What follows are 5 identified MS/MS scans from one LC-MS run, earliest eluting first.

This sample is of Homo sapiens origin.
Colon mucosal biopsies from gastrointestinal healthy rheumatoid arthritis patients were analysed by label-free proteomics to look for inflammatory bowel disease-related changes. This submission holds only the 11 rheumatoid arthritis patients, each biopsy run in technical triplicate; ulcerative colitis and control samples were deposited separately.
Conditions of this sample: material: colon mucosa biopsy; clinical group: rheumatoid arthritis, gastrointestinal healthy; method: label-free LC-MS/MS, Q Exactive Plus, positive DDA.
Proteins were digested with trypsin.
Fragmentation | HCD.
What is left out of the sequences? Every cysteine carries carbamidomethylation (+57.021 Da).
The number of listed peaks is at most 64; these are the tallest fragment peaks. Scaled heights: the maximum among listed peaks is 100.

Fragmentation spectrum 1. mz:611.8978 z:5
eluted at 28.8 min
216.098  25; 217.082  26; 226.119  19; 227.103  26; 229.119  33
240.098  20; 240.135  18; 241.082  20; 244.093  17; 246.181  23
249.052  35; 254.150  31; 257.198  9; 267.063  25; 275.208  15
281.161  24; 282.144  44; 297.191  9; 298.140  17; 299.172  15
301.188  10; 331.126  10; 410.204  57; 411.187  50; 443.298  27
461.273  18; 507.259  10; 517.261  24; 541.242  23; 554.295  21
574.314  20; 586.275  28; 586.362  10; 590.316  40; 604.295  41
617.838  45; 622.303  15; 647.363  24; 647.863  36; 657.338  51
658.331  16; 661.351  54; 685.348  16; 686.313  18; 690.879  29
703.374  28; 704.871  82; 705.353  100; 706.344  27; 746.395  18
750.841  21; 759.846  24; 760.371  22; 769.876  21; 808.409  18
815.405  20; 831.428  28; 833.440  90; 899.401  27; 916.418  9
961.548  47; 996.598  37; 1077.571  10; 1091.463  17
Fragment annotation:
- 246.181: y2 +VK
- 461.273: y4 +TN
- 590.316: y5 +E
- 705.353: y6 +D
- 833.440: y7 +K
- 574.314: y10^2 +SVK
- 617.838: y11^2 +S
- 661.351: y12^2 +S
- 704.871: y13^2 +S
- 299.172: b3 +QAV
- 916.418: b8
- 759.846: b13^2
- 281.161: b3-H2O
- 282.144: b3-NH3
- 410.204: b4-H2O
- 411.187: b4-NH3
- 541.242: b5-H2O
- 899.401: b8-NH3
- 686.313: b12-H2O^2
- 750.841: b13-H2O^2
- 216.098: internal-QS
- 217.082: internal-SE
- 229.119: internal-VE
- 257.198: internal-KK
- 443.298: internal-SVKK
Best hit: QAVEMKNDKSEEEQSSSSVKKDETNVK at M+1
Probability: 90%
Cleavages seen: 12 of 26
Measured neutral mass: 3054.453 Da (M+1 peak)

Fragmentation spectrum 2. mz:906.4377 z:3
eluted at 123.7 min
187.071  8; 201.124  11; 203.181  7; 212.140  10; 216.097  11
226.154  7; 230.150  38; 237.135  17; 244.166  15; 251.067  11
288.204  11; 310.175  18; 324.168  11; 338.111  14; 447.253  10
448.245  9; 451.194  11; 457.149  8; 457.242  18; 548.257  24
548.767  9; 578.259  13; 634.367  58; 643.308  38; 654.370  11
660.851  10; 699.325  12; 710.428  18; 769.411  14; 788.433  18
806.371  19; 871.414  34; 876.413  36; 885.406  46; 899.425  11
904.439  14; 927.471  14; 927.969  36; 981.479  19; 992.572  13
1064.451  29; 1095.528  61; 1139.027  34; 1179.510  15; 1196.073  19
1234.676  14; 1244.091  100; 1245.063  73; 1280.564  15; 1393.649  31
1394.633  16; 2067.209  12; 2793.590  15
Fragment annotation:
- 310.175: y2 +YK
- 457.242: y3 +F
- 643.308: y5 +GE
- 806.371: y6 +Y
- 1064.451: y8 +EE
- 1139.027: y18^2
- 1244.091: y20^2 +PI
- 230.150: b2 +TK
- 212.140: b2-H2O
- 654.370: internal-PIWTR
Best hit: TKPIWTRNPDDITNEEYGEFYK at M+1
Probability: 90%
Cleavages seen: 7 of 21
Measured neutral mass: 2716.291 Da (M+1 peak)

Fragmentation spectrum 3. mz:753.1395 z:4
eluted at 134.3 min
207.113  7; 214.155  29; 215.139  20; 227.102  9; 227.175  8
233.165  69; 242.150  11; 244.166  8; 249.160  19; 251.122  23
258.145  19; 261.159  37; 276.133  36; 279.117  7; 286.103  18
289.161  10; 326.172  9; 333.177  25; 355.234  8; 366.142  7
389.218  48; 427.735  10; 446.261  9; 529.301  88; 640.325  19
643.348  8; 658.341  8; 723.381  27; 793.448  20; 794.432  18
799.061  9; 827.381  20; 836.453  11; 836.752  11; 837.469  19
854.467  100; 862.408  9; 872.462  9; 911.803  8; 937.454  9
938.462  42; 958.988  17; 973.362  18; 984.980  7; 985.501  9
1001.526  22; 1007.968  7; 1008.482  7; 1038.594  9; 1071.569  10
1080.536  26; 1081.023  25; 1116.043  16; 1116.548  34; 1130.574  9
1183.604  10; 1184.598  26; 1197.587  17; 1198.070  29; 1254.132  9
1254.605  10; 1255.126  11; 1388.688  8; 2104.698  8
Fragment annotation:
- 333.177: y3 +GEK
- 529.301: y5 +PV
- 658.341: y6 +E
- 854.467: y8 +PV
- 427.735: y8^2
- 1001.526: y9 +F
- 1130.574: y10 +E
- 958.988: y17^2
- 1080.536: y19^2 +NE
- 1116.043: y20^2 +A
- 1197.587: y21^2 +Y
- 1254.132: y22^2 +L
- 261.159: b2 +IF
- 389.218: b3 +Q
- 911.803: b24^3
- 258.145: y2-H2O
- 640.325: y6-H2O
- 836.453: y8-H2O
- 233.165: a2
- 214.155: internal-QI-CO
- 227.102: internal-EP
- 227.175: internal-IL
- 242.150: internal-QI
- 276.133: internal-FQ
- 326.172: internal-PVE
- 355.234: internal-QIL
- 1116.548: y20^2 iso1
Best hit: IFQILYANEGESKKEQEFPVEPVGEK at M+1
Probability: 90%
Cleavages seen: 14 of 25
Measured neutral mass: 3008.529 Da (M+1 peak)

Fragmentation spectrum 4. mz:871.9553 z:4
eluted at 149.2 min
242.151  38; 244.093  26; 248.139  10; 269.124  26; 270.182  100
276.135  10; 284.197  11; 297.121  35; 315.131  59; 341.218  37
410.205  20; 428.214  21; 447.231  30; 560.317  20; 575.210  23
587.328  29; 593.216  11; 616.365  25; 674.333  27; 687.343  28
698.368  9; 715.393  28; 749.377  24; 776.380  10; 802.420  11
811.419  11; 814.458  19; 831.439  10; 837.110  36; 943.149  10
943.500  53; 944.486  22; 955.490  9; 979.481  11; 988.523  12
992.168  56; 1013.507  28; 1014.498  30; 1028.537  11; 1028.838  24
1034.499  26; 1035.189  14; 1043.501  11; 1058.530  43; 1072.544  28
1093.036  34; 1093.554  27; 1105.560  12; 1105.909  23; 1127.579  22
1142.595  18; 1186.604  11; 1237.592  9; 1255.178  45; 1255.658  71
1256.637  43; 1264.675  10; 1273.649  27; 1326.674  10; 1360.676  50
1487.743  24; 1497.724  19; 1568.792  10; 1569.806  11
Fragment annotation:
- 587.328: y5
- 715.393: y6 +Q
- 814.458: y7 +V
- 943.500: y8 +E
- 1058.530: y9 +D
- 1186.604: y10 +K
- 1273.649: y11 +S
- 1360.676: y12 +S
- 1497.724: y13 +H
- 749.377: y13^2
- 1568.792: y14 +A
- 1028.537: y18^2
- 1093.036: y19^2 +E
- 1142.595: y20^2 +V
- 1255.178: y22^2 +PK
- 837.110: y22^3
- 1034.499: y27^3
- 270.182: b3 +VAV
- 1072.544: b10
- 698.368: y6-NH3
- 1255.658: y11-H2O
- 1256.637: y11-NH3
- 776.380: y14-NH3^2
- 1326.674: b24-H2O^2
- 242.151: internal-IQ
- 248.139: internal-QF-CO
- 276.135: internal-QF
- 284.197: internal-AVI
- 341.218: internal-VIQ
- 1569.806: y14 iso1
Best hit: VAVIQFSDDPKVEFLLNAHSSKDEVQNAVQR at M+1
Probability: 85%
Next best: something else, probability 15%
Cleavages seen: 17 of 30
Measured neutral mass: 3483.792 Da (M+1 peak)

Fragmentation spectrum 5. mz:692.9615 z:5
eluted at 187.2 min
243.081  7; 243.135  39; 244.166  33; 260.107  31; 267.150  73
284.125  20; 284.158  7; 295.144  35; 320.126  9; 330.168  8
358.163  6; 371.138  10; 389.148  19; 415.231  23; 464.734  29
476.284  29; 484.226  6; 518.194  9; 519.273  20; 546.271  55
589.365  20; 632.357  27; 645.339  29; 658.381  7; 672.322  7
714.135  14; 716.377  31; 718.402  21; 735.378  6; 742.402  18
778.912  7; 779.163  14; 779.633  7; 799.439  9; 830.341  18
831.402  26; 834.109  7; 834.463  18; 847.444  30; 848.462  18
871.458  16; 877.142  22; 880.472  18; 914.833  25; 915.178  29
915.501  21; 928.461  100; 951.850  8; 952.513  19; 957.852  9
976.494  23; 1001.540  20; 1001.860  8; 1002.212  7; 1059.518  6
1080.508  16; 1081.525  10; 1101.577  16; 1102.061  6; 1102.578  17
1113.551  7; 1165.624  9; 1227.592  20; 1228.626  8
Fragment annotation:
- 476.284: y4
- 589.365: y5 +I
- 718.402: y6 +E
- 847.444: y7 +E
- 976.494: y8 +E
- 1113.551: y9 +H
- 1227.592: y10 +N
- 742.402: y12^2 +KK
- 880.472: y14^2 +YL
- 1101.577: y18^2
- 1165.624: y19^2 +K
- 834.109: y21^3 +GL
- 877.142: y22^3 +E
- 914.833: y23^3 +I
- 330.168: b3 +TDL
- 831.402: b7
- 415.231: y7-H2O^2
- 871.458: y14-H2O^2
- 358.163: internal-DLE
- 371.138: internal-EMQ-H2O
- 389.148: internal-EMQ
Best hit: TDLEMQIEGLKEELAYLKKNHEEEISTLR at M+1
Probability: 90%
Cleavages seen: 15 of 28
Measured neutral mass: 3459.771 Da (M+1 peak)